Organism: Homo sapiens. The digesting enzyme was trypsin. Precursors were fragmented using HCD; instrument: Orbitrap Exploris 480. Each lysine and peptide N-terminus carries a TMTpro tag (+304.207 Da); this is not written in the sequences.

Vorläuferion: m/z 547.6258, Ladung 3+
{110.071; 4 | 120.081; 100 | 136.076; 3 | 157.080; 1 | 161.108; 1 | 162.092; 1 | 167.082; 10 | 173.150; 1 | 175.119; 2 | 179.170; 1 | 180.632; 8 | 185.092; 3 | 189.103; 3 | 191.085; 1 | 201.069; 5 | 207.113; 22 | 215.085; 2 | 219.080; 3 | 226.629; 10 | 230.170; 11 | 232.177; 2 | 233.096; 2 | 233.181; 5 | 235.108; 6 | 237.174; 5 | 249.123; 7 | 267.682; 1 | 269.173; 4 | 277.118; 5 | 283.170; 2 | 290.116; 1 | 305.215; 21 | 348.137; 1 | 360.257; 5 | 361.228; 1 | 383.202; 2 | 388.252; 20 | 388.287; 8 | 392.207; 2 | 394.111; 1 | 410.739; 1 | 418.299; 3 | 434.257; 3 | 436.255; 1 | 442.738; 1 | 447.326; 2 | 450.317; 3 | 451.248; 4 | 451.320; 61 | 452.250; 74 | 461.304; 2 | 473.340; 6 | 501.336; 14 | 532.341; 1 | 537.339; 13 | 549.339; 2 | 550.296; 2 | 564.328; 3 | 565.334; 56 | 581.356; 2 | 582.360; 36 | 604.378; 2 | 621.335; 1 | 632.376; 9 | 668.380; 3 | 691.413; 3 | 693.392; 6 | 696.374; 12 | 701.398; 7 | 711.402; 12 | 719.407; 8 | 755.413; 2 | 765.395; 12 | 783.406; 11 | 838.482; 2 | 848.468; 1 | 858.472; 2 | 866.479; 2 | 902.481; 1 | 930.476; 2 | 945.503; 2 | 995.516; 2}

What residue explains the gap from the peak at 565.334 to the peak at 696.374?
The match is methionine (M): gap 131.040, residue mass 131.040.

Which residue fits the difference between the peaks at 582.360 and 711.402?
A difference of 129.042 is observed; it matches glutamate (E), residue mass 129.043.

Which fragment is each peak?
451.320 y(1) +K; 582.360 y(2) +M; 711.402 y(3) +E; 858.472 y(4) +F; 945.503 y(5) +S; 452.250 b(1) +M[Oxidation]; 565.334 b(2) +I; 696.374 b(3) +M; 783.406 b(4) +S; 930.476 b(5) +F; 283.170 y(2)-NH3++; 693.392 y(3)-H2O; 501.336 b(2)-CH4SO; 632.376 b(3)-CH4SO; 719.407 b(4)-CH4SO; 765.395 b(4)-H2O; 866.479 b(5)-CH4SO; 995.516 b(6)-CH4SO; 537.339 a(2); 668.380 a(3); 755.413 a(4); 902.481 a(5); 191.085 MS-CO internal; 201.069 MS-H2O internal; 207.113 SF-CO internal; 219.080 MS internal; 235.108 SF internal; 249.123 FE-CO internal; 277.118 FE internal; 120.081 imm F; 305.215 tag ion

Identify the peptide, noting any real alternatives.
1) M[Oxidation]IMSFEMK (confident)

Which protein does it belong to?
U2 snRNP-associated SURP motif-containing protein (U2SURP, O15042), residues 342 to 349.

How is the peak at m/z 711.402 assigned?
For m/z 711.402, the assignment is y(3): the last 3 residues (EMK), charge 1+.

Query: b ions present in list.
b1, b2, b3, b4 and b5.

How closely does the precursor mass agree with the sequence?
A theoretical m/z of 547.6284 puts the error at -4.7 ppm.